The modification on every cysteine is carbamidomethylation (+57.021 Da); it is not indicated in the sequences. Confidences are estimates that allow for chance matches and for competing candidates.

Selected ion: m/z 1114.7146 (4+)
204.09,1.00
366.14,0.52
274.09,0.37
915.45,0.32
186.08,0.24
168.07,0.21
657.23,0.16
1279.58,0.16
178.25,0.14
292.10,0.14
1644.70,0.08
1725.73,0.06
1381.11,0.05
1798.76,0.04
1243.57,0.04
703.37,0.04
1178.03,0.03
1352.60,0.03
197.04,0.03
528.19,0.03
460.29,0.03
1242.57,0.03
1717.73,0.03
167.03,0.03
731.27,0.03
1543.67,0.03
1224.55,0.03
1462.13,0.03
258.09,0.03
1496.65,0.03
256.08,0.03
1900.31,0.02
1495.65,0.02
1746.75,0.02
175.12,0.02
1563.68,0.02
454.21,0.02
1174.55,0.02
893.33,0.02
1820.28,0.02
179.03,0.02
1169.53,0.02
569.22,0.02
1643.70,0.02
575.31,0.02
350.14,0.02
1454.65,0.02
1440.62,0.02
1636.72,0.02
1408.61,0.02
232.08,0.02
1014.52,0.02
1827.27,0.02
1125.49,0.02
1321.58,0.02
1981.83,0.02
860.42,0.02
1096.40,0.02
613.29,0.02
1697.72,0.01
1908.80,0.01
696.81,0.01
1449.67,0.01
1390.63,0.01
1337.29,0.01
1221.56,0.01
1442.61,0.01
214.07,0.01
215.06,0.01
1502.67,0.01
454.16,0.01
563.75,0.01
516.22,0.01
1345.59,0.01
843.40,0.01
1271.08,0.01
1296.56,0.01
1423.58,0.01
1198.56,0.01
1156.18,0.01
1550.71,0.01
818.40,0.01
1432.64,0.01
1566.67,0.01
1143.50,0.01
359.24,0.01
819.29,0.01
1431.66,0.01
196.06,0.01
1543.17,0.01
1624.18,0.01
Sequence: GLTFQQN(HexNAc5Hex4Fuc1NeuAc1)ASSM(ox)CVPDQDTAIR
Conf.: 90%
Alternative assignments: -
Modified residues: an N-glycan of composition HexNAc5Hex4Fuc1NeuAc1 on N7 and oxidation on M11
Error: +1.1 ppm
Backbone bonds with an ion: 13 of 20
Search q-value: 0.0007
What each peak is: 168.07 HexNAc-2H2O oxonium, 175.12 y1, 186.08 HexNAc-H2O oxonium, 204.09 HexNAc oxonium, 274.09 NeuAc-H2O oxonium, 292.10 NeuAc oxonium, 359.24 y3, 366.14 HexHexNAc oxonium, 460.29 y4, 528.19 Hex2HexNAc oxonium, 575.31 y5, 657.23 HexHexNAcNeuAc oxonium, 703.37 y6, 818.40 y7, 843.40 b8-NH3, 860.42 b8, 915.45 y8, 1014.52 y9, 1174.55 y10, 1178.03 Y0^2+, 1279.58 Y1^2+, 1321.58 y11, 1352.60 Y1+Fuc^2+, 1381.11 Y2^2+, 1408.61 y12, 1431.66 y13-CH4SO, 1440.62 b13, 1462.13 Y3^2+, 1495.65 y13, 1496.65 y13 13C, 1543.17 Y4^2+, 1543.67 Y4^2+ 13C, 1566.67 y14, 1624.18 Y5^2+

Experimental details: The sample derives from Homo sapiens. The sample: material: blood plasma IgG; clinical group: healthy control. Digestion: trypsin. MS instrument: Orbitrap Fusion Lumos | fragmentation: HCD.